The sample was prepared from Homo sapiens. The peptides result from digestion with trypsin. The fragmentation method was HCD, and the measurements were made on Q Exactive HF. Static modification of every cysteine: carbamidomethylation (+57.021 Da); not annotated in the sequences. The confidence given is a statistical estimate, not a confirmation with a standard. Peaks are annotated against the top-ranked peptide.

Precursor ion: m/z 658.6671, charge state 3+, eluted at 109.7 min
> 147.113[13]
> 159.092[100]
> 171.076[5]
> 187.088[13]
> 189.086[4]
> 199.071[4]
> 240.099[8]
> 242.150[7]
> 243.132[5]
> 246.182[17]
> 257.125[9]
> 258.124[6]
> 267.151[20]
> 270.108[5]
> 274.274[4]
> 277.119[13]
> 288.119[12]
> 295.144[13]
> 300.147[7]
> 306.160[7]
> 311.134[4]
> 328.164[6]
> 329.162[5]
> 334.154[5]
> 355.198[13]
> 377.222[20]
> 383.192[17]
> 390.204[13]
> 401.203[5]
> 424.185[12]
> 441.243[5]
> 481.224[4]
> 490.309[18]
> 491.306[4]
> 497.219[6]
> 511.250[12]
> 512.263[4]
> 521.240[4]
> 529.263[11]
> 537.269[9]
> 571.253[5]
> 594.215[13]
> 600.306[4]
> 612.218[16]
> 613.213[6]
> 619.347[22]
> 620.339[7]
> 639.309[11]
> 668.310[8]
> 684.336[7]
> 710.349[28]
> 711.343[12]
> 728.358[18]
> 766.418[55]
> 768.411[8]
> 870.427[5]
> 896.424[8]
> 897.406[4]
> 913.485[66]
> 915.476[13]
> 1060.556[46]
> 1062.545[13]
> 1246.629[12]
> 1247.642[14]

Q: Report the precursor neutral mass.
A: 1972.979 Da, calculated as (m/z − 1.00728) × 3.

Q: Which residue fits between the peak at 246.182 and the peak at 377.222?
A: The gap equals 131.040 and corresponds to methionine (M), which has a residue mass of 131.040.

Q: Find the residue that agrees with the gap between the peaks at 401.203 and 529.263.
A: The spacing of 128.060 matches glutamine (Q), whose residue mass is 128.059.

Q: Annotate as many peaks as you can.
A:
- 147.113: y1
- 246.182: y2
- 377.222: y3
- 490.309: y4
- 619.347: y5
- 766.418: y6
- 913.485: y7
- 1060.556: y8
- 1246.629: y9
- 288.119: b3
- 401.203: b4
- 529.263: b5
- 728.358: b7
- 199.071: b2-H2O
- 270.108: b3-H2O
- 383.192: b4-H2O
- 511.250: b5-H2O
- 639.309: b6-H2O
- 710.349: b7-H2O
- 896.424: b8-H2O
- 897.406: b8-NH3
- 189.086: a2
- 242.150: internal-LQ
- 243.132: internal-EL
- 257.125: internal-QQ
- 258.124: internal-AW
- 267.151: internal-FF-CO
- 277.119: internal-FE
- 295.144: internal-FF
- 306.160: internal-WF-CO
- 328.164: internal-QQA
- 334.154: internal-WF
- 390.204: internal-FEL
- 424.185: internal-FFE
- 441.243: internal-ALQQ
- 481.224: internal-WFF
- 521.240: internal-FELM
- 537.269: internal-FFEL
- 571.253: internal-FFFE
- 159.092: immonium W
- 1247.642: y9 M+1

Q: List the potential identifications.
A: ESALQQAWFFFELMVK
Confidence: almost certain, 99%

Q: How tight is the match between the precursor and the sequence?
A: A theoretical m/z of 658.6658 puts the error at +1.9 ppm.

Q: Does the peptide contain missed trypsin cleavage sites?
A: It has none.